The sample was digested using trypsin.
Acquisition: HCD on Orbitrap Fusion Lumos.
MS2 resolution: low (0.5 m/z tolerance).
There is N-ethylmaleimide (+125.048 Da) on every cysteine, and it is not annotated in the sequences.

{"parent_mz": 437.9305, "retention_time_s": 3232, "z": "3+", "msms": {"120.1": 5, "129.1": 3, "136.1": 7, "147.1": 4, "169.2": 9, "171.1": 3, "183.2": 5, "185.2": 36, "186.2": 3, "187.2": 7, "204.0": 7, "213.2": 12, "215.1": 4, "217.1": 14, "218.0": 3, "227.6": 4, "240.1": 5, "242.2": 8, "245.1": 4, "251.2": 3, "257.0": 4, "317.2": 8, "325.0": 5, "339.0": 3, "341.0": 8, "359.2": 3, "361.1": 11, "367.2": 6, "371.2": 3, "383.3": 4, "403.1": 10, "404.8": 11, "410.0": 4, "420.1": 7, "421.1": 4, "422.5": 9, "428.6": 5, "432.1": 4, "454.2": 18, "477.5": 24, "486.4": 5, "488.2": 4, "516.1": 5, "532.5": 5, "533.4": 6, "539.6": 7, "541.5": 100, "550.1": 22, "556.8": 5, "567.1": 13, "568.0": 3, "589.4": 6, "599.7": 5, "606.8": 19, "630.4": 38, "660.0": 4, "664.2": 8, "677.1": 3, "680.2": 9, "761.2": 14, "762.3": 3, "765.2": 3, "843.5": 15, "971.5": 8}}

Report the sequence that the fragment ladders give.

The precursor at m/z 437.9305, charge 3+, has a neutral mass of 1310.770 Da.

y series, read from the C-terminus, beginning at water plus a proton (19.018):
y1 147.1: +128.1 = K/Q
y2 204.0: +56.9 = G
y3 317.2: +113.2 = L/I
y4 454.2: +137.0 = H
y5 567.1: +112.9 = L/I
y6 680.2: +113.1 = L/I
y7 843.5: +163.3 = Y
y8 971.5: +128.0 = K/Q
From the last y ion up to MH+: 340.3 = an unresolved gap

Together the steps give [340.3](K/Q)YLLHLG(K/Q), with each open stretch written as its mass. L = Leu or Ile.

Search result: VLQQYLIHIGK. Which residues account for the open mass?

VLQ accounts for the 340.3 gap (calc. 340.211).
Calculated mass 1310.771 Da; observed 1310.770 Da.

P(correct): 99%
Peak assignments: [(129.1, "y1-H2O"), (136.1, "Imm-Y"), (147.1, "y1"), (185.2, "a2"), (204.0, "y2"), (213.2, "b2"), (317.2, "y3"), (341.0, "b3 or y6 2+"), (422.5, "y7 2+"), (454.2, "y4"), (486.4, "y8 2+"), (550.1, "y9 2+"), (567.1, "y5"), (568.0, "y5 isotope"), (606.8, "y10 2+"), (680.2, "y6"), (843.5, "y7"), (971.5, "y8")]